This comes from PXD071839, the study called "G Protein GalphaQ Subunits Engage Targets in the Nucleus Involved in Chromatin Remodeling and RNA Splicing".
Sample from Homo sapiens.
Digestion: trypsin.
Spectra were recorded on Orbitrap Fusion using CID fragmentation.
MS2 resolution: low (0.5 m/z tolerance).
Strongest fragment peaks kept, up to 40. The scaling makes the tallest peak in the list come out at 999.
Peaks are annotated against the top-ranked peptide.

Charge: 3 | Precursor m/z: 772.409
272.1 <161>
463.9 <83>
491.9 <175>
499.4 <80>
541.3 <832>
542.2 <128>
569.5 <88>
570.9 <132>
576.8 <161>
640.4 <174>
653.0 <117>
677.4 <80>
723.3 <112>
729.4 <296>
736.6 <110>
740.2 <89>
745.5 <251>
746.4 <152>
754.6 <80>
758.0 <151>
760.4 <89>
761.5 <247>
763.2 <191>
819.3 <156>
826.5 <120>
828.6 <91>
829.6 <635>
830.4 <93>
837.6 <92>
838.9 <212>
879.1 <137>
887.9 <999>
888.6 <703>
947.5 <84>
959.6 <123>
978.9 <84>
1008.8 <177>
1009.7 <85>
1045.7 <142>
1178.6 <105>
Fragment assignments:
  272.1 y2
  541.3 y5
  640.4 y6
  826.5 y7
  569.5 y10²⁺
  947.5 b7
  1178.6 b9
  745.5 b12²⁺
  838.9 b13²⁺
  887.9 b14²⁺
  760.4 b5-NH3
  736.6 b12-H2O²⁺
  829.6 b13-H2O²⁺
  879.1 b14-H2O²⁺
  542.2 y5 13C
Putative IDs:
1) [TMTpro]-ISASNAVC[Carbamidomethyl]APLTWVPGDPR, 90%
Modifications: a TMTpro tag on the N-terminus and carbamidomethylation on C8 | Calculated monoisotopic mass: 2314.2064 Da | Explained intensity: 51% | Bonds covered: 6 of 18 | Order not fixed by the main ion series: I1-V7, C8-A9, P10-T12, P15-D17, P18-R19